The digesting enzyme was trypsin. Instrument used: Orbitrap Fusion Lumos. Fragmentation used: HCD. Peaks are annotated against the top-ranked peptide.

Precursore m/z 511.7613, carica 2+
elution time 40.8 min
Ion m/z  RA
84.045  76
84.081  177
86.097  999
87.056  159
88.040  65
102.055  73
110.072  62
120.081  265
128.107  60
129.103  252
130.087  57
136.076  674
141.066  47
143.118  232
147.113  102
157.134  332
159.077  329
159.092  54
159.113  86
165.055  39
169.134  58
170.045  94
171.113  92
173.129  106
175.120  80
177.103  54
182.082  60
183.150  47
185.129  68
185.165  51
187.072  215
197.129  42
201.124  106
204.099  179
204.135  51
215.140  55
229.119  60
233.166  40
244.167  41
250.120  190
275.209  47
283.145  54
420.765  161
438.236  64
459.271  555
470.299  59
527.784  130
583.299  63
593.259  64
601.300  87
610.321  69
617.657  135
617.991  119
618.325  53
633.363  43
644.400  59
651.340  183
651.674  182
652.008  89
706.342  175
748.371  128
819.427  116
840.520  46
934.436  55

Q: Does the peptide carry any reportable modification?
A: No modifications to list.

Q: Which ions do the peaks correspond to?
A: 204.099 is y2, 187.072 is b2, 593.259 is b5, 706.342 is b6, 819.427 is b7, 88.040 is a1, 159.077 is a2, 470.299 is internal KDLL, 84.081 is K-NH3 immonium, 86.097 is L/I immonium, 87.056 is N immonium, 136.076 is Y immonium

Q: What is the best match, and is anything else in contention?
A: DAYKDLLNA
Conf.: 0.95

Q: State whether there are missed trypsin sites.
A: Missed after K4; count 1.

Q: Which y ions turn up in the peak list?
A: y2.

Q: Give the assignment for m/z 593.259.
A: The ion observed at m/z 593.259 is b5. It represents the first 5 residues (DAYKD), charge 1+.

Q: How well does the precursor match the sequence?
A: We calculate m/z 511.7613, so the error is 0.0 ppm.